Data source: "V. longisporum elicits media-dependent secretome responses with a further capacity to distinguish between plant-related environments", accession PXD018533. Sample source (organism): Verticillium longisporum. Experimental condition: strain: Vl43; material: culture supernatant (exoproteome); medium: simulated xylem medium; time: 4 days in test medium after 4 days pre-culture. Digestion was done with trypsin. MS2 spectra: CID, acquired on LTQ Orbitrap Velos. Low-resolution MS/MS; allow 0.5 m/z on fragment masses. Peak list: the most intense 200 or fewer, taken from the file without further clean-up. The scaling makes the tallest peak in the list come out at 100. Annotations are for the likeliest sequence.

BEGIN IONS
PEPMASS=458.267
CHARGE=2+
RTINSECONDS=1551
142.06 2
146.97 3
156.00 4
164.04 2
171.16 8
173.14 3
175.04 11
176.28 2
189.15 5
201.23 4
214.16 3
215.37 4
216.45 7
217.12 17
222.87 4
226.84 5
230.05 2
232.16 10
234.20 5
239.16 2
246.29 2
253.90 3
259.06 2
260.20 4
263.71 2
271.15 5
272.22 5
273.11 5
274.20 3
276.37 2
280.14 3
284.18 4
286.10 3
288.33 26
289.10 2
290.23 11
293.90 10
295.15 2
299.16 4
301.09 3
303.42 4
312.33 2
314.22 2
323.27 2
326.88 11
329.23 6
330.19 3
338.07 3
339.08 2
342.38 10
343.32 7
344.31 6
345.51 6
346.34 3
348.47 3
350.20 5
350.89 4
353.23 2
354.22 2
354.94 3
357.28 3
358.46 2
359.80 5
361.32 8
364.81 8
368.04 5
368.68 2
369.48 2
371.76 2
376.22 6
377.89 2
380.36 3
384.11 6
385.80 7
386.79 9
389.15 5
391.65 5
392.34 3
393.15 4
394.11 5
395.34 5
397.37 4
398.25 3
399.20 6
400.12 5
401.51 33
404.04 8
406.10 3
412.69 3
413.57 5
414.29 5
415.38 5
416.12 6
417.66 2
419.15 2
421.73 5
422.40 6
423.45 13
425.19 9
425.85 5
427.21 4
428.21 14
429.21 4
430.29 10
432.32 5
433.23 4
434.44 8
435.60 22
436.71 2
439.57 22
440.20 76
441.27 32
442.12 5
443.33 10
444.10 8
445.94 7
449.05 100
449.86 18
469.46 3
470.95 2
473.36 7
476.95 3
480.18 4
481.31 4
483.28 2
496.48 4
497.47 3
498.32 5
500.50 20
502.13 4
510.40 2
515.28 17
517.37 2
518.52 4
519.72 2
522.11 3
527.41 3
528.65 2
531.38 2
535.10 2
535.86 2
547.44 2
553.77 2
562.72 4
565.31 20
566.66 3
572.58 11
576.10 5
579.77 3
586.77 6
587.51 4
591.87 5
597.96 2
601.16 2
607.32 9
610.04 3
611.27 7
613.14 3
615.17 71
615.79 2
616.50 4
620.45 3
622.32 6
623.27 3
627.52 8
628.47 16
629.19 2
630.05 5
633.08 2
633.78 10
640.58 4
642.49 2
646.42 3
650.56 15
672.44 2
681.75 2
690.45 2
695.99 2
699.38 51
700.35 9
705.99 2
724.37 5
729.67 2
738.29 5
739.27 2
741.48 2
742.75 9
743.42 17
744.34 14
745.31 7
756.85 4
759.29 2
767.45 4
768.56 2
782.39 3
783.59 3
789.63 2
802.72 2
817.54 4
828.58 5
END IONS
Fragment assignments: 175.04 -> y1, 217.12 -> b2, 288.33 -> y2 or b3, 401.51 -> y3, 449.05 -> precursor-H2O²⁺, 500.50 -> y4, 515.28 -> b5, 628.47 -> y5 or b6, 699.38 -> y6, 700.35 -> y6 isotope
Best hit: SEAQVLLR
Match confidence: 99%
Not ruled out: none in contention
Modified residues: none
Calculated monoisotopic mass: 914.5185 Da
Precursor neutral mass: 914.519 Da
Residues the ladder does not order: S1-E2, A3-Q4